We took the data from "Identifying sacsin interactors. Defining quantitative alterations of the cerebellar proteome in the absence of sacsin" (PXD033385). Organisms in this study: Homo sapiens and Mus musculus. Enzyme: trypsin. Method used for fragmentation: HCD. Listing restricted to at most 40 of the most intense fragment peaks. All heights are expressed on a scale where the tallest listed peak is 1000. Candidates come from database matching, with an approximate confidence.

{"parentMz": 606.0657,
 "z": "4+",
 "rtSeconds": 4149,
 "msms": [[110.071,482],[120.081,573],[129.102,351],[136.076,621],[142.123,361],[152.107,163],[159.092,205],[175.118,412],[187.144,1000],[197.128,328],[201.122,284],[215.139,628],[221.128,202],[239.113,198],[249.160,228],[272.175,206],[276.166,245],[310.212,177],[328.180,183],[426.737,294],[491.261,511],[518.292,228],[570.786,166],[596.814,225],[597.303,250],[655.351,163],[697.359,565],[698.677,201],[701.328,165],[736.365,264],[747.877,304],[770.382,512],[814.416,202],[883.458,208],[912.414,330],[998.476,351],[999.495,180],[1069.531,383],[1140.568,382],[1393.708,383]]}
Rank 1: LTLYDIAHTPGVAADLS(+27.99)HIETR
Certainty: probable, 90%
Elemental formula: C107H169N29O35
Precursor mass error: +0.0 ppm
Cleavages seen: 13 of 21
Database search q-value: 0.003
Labelled peaks: 175.118 (y1) | 276.166 (y2) | 518.292 (y4) | 655.351 (y5) | 328.180 (y5++) | 770.382 (y6) | 883.458 (y7) | 998.476 (y8) | 1069.531 (y9) | 1140.568 (y10) | 570.786 (y10++) | 1393.708 (y13) | 697.359 (y13++) | 747.877 (y14++) | 698.677 (y19+++) | 736.365 (y20+++) | 215.139 (b2) | 197.128 (b2-H2O) | 310.212 (b3-H2O) | 187.144 (a2) | 239.113 (internal HT) | 110.071 (Imm-H) | 136.076 (Imm-Y)